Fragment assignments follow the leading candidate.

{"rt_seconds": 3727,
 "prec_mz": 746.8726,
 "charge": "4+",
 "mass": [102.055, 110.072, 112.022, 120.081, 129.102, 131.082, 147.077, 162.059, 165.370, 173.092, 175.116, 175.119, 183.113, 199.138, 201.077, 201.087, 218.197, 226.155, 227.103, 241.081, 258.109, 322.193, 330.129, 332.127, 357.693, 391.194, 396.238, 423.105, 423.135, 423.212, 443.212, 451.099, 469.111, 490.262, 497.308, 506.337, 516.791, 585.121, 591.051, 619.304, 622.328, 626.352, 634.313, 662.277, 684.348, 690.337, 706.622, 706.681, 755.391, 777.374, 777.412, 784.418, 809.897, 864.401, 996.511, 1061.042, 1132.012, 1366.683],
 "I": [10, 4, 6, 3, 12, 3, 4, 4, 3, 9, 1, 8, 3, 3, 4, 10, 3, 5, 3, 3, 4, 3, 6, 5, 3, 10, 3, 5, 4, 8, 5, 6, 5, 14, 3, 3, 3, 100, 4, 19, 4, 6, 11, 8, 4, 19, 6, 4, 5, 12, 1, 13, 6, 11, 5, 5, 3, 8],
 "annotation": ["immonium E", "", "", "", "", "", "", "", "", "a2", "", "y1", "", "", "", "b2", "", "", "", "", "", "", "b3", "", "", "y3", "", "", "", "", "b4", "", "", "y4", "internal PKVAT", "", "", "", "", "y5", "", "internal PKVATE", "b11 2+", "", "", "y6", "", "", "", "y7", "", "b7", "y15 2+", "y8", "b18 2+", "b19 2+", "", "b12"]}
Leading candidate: AEEIKNVPEQEVPKVATEESSAEVTDR - 0.99
Modified residues: none | Monoisotopic mass: 2983.4622 Da | Error: -0.3 ppm | Explained intensity: 42% | Bonds covered: 14 of 26 | From protein: Dehydrin ERD14 (ERD14, P42763) | Location: 2-28 | Species: Arabidopsis thaliana

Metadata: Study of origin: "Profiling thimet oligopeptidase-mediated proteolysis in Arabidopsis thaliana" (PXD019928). In terms of species, the sample is from Arabidopsis thaliana. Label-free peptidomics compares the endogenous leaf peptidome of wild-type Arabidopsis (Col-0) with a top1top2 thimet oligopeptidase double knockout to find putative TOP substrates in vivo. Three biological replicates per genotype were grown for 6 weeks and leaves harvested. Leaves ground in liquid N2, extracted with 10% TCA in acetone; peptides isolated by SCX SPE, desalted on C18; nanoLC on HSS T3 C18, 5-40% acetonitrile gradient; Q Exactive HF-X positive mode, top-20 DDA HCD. Experimental condition: strain: Col-0; material: leaf (rosette); genotype: wild type; time: 6 weeks; extract: TCA/acetone extract, SCX peptide enrichment. The enzyme used for digestion was trypsin. The mass spectrometer used for acquisition was Q Exactive HF-X.